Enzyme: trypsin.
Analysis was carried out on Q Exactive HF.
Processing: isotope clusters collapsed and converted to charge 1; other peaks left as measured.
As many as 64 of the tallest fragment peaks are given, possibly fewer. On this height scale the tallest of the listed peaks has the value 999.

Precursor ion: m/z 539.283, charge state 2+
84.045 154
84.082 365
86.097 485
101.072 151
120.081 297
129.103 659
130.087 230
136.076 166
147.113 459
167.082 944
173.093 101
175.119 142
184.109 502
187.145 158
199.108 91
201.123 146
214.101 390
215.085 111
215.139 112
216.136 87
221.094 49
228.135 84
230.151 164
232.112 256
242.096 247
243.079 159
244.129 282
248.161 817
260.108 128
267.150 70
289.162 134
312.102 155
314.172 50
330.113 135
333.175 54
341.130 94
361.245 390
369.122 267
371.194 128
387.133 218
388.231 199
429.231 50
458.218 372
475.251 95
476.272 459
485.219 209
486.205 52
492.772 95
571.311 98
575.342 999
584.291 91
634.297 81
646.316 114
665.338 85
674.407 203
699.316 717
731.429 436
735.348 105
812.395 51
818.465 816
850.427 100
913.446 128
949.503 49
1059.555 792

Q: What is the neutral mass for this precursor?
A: The m/z less the proton mass (1.00728), all multiplied by 2, is 1076.551 Da.

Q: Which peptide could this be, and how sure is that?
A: QMSGVVDITK, 0.99

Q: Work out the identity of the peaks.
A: [(147.11, "y1"), (248.16, "y2"), (361.25, "y3"), (476.27, "y4"), (575.34, "y5"), (674.41, "y6"), (731.43, "y7"), (818.47, "y8"), (949.50, "y9"), (475.25, "y9 2+"), (260.11, "b2"), (129.10, "y1-H2O"), (130.09, "y1-NH3"), (230.15, "y2-H2O"), (242.10, "b2-H2O"), (243.08, "b2-NH3"), (330.11, "b3-NH3"), (387.13, "b4-NH3"), (485.22, "b5-H2O"), (486.21, "b5-NH3"), (584.29, "b6-H2O"), (699.32, "b7-H2O"), (812.40, "b8-H2O"), (913.45, "b9-H2O"), (101.07, "a1"), (232.11, "a2"), (187.15, "int(IT-CO)"), (215.14, "int(IT)"), (244.13, "int(SGV)"), (314.17, "int(VVD)"), (371.19, "int(GVVD)"), (429.23, "int(VDIT)"), (84.05, "imm(Q-NH3)"), (84.08, "imm(K-NH3)"), (86.10, "imm(L/I)")]